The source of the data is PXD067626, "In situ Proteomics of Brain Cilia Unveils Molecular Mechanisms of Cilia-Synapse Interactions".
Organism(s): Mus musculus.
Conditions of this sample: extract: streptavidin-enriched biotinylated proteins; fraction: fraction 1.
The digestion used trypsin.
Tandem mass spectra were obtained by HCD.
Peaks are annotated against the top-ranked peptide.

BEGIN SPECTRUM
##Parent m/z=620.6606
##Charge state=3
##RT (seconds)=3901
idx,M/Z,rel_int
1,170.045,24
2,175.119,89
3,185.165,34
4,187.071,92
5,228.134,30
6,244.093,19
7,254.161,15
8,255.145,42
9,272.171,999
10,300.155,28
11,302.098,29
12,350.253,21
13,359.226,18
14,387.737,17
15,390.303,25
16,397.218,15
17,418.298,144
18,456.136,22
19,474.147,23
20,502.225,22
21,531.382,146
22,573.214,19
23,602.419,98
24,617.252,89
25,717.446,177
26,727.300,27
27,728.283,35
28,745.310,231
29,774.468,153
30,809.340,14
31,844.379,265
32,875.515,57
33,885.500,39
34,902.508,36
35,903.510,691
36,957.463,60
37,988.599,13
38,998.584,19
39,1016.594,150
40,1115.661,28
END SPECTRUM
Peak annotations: 272.171 y2, 903.510 b6, 844.379 y7, 745.310 y6, 717.446 b4, 774.468 b5, 1016.594 b7, 531.382 b2, 418.298 b1, 602.419 b3, 187.071 AN(+0.98) internal, 175.119 y1, 617.252 y5, 957.463 y8, 875.515 a6, 255.145 y2-NH3, 885.500 b6-H2O, 728.283 y6-NH3, 228.134 VQ internal, 302.098 N(+0.98)GE internal, 300.155 LAN(+0.98) internal, 1115.661 b8, 727.300 y6-H2O, 390.303 a1, 474.147 QDDD internal, 502.225 y4, 998.584 b7-H2O, 244.093 QD internal, 254.161 y2-H2O, 988.599 a7
Hits: {"(+304.21)-ILAN(+0.98)GEIVQDDDPR": "very high"}
Mods: a TMTpro tag on the N-terminus and deamidation on N4 | Formula: C73[13C]7H131N19[15N]2O29 | Explained intensity: 95% | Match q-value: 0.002 | Protein match: Protein FAM241B (Fam241b, Q9D882) | Location: 4-17 | Neutral mass: 1858.960 Da | Order not shown by the fragments: none